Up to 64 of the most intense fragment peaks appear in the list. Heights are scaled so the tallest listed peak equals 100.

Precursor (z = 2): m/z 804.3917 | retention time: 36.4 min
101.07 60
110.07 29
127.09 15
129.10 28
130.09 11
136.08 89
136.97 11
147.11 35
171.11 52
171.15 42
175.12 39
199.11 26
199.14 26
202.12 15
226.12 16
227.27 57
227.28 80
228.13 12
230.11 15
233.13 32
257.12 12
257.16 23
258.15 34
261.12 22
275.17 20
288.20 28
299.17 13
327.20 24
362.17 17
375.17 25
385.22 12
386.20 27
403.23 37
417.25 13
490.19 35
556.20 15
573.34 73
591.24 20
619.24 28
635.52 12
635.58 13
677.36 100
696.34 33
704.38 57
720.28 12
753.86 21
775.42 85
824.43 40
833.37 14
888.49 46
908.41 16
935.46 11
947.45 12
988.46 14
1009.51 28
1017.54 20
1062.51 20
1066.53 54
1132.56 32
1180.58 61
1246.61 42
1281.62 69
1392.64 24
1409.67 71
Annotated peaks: 101.07 [Q immonium] | 129.10 [y1-H2O] | 130.09 [y1-NH3] | 136.08 [Y immonium] | 147.11 [y1] | 171.11 [a2] | 199.11 [b2] | 233.13 [int(PY-CO)] | 257.12 [int(QQ)] | 257.16 [y2-H2O] | 258.15 [y2-NH3] | 261.12 [int(PY)] | 275.17 [y2] | 299.17 [int(GLQ)] | 362.17 [b3] | 375.17 [int(PYN)] | 385.22 [y3-H2O] | 386.20 [y3-NH3] | 403.23 [y3] | 490.19 [int(PYND)] | 573.34 [y5] | 591.24 [b5] | 619.24 [int(PYNDE)] | 696.34 [y12-H2O 2+] | 704.38 [y6] | 720.28 [b6] | 753.86 [y13 2+] | 775.42 [y7] | 833.37 [b7] | 888.49 [y8] | 1017.54 [y9] | 1132.56 [y10] | 1246.61 [y11] | 1392.64 [y12-NH3] | 1409.67 [y12]
Best candidate: TPYNDELAMGLQQK, 0.99
Mods: none | Monoisotopic mass: 1606.7661 Da | Error: +1.7 ppm | Explained intensity: 57% | Bond coverage: 12 of 13 | Observed mass: 1606.769 Da

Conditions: Digestion enzyme: trypsin. The spectra were recorded with HCD fragmentation.